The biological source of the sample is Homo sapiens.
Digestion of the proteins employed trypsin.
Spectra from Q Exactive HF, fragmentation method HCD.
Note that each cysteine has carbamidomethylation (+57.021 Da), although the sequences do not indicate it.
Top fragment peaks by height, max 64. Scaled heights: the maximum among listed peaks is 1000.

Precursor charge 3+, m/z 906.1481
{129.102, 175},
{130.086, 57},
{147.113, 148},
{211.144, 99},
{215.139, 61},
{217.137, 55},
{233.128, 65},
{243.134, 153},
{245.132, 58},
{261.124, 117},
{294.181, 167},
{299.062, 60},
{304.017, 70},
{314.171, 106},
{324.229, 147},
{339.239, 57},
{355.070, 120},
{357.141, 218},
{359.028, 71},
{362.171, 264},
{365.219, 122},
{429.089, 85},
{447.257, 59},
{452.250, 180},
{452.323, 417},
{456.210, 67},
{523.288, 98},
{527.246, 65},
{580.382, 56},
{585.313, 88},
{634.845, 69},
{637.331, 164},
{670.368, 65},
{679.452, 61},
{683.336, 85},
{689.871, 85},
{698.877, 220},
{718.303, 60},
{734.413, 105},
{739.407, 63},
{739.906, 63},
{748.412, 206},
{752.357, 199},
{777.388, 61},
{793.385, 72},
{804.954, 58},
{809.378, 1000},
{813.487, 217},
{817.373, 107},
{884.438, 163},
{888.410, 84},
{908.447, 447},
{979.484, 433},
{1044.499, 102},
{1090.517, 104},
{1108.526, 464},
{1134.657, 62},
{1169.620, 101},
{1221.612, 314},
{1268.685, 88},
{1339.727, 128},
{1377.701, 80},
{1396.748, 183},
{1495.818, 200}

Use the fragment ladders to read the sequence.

At charge 3+, a precursor m/z of 906.1481 gives a neutral mass of 2715.422 Da.

With water plus a proton (19.018) as the starting point, the y ladder from the C-terminus reads:
y1 147.113: +128.095 = K
y2 294.181: +147.068 = F
y3 365.219: +71.038 = A
y4 452.250: +87.031 = S
y5 523.288: +71.038 = A
y6 637.331: +114.043 = N
y7 752.357: +115.026 = D
y8 809.378: +57.021 = G
y9 908.447: +99.069 = V
y10 979.484: +71.037 = A
y11 1108.526: +129.042 = E
y12 1221.612: +113.086 = L/I
y ion 1377.701: +156.089 = possibly R, or G + V (order not shown)
From the last y ion to the whole peptide (MH+): 1338.73 = a gap that this step does not resolve

b series, N-terminal end first, starting from the mass of a proton (1.007):
b ion 339.239: +338.232 = a gap that this step does not resolve
b ion 452.323: +113.084 = L/I
b ion 813.487: +361.164 = a gap that this step does not resolve
b ion 1169.620: +356.133 = a gap that this step does not resolve
b ion 1268.685: +99.065 = V
b ion 1339.727: +71.042 = A
b ion 1396.748: +57.021 = G
b ion 1495.818: +99.070 = V

These singly charged ions give only part of the sequence: {338.232}L{361.164}{356.133}VAGVLEAVGDNASAFK. Mass does not tell L from I, so L stands for either.

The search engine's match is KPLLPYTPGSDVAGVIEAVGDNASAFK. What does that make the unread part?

KPL weighs 338.232, for the gap of 338.232.
PYT weighs 361.164, for the gap of 361.164.
PGSD weighs 356.133, for the gap of 356.133.
Peptide mass: 2715.412 Da (calculated).

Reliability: firm, 99%
Annotated peaks: y1 at 147.113 | y2 at 294.181 | y3 at 365.219 | y4 at 452.250 | y5 at 523.288 | y6 at 637.331 | y7 at 752.357 | y8 at 809.378 | y9 at 908.447 | y10 at 979.484 | y11 at 1108.526 | y12 at 1221.612 | y14 at 1377.701 | b3 at 339.239 | b4 at 452.323 | b7 at 813.487 | b11 at 1169.620 | b11 2+ at 585.313 | b12 at 1268.685 | b12 2+ at 634.845 | b13 at 1339.727 | b13 2+ at 670.368 | b14 at 1396.748 | b14 2+ at 698.877 | b15 at 1495.818 | b15 2+ at 748.412 | b16 2+ at 804.954 | y1-H2O at 129.102 | y1-NH3 at 130.086 | y11-H2O at 1090.517 | b8-NH3 2+ at 447.257 | b14-H2O 2+ at 689.871 | b15-H2O 2+ at 739.407 | int. PL at 211.144 | int. IE-CO at 215.139 | int. PY-CO at 233.128 | int. IE at 243.134 | int. PY at 261.124 | int. IEA at 314.171 | int. PLL at 324.229 | int. PGSD at 357.141 | int. PYT at 362.171 | int. PGSDV at 456.210 | int. PGSDVA at 527.246 | b15-H2O 2+ isotope at 739.906